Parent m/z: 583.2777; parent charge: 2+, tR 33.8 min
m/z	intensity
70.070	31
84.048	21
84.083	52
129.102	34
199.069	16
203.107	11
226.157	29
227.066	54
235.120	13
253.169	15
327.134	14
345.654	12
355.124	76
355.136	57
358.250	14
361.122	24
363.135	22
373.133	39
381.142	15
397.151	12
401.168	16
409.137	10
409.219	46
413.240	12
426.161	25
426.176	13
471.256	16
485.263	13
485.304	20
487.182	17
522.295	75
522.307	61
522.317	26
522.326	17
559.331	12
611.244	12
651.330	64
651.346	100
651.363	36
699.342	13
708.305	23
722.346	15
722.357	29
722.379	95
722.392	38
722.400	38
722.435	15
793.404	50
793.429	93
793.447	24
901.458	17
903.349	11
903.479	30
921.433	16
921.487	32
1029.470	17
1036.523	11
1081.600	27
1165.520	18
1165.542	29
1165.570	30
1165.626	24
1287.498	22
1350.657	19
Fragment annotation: y5 651.346 | y6 722.379 | y7 793.429 | b3-H2O 355.124 | y4 522.307 | b2-H2O 227.066 | y3 409.219 | b3 373.133 | y8 921.487 | y8-H2O 903.479 | b4-H2O 426.161 | y9 1036.523
First choice: EDQAAELRAY - very strong, 99%
Modified residues: none
Formula: C49H76N14O19
Bonds covered: 7 of 9
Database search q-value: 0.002
Protein: Eukaryotic translation initiation factor 3 subunit M (EIF3M, Q7L2H7)
Neutral mass: 1164.541 Da

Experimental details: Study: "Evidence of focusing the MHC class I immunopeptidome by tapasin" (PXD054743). The origin of the sample is Homo sapiens. Recorded for this sample: strain: LCL 721.220; material: B-lymphoblast cell line; genotype: HLA-B*44:02 with tapasin; extract: MHC class I immunoaffinity purified peptides, acid eluted; fraction: 1. Protease: none. The instrument was TripleTOF 5600.